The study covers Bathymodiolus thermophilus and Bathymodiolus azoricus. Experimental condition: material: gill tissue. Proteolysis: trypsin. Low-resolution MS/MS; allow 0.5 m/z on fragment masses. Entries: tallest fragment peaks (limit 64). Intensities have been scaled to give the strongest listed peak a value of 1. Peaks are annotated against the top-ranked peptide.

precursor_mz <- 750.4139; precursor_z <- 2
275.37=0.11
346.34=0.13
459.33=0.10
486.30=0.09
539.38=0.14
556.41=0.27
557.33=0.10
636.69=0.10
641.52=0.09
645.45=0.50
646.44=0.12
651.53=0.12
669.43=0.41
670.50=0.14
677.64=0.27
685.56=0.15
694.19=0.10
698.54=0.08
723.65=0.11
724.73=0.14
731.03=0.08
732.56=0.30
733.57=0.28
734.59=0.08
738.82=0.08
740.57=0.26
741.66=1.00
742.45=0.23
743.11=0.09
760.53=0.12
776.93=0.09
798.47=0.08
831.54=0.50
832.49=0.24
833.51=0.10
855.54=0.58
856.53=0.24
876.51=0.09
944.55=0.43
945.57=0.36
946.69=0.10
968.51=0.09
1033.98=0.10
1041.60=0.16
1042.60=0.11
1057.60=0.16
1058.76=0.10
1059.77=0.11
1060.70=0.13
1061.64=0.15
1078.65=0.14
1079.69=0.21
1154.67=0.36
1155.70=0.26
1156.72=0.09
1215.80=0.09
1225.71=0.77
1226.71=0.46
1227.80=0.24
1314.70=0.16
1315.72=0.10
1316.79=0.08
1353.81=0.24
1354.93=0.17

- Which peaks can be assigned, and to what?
  y2 275.37, y3 346.34, y4 459.33, b5-NH3 539.38, b5 556.41, b5 iso1 557.33, y5 645.45, y5 iso1 646.44, b6-H2O 651.53, b6 669.43, b6 iso1 670.50, b7 740.57, prec-H2O 2+ 741.66, y6 760.53, y7 831.54, y7 iso1 832.49, b8 855.54, b8 iso1 856.53, y8 944.55, b9 1041.60, b9 iso1 1042.60, y9 1057.60, y9 iso1 1058.76, b10 1154.67, b10 iso1 1155.70, b11 1225.71, b11 iso1 1226.71, y11 1314.70, y11 iso1 1315.72, b12 1353.81, b12 iso1 1354.93

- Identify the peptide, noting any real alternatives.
  #1 GKEQIIADWLAKQ [99%]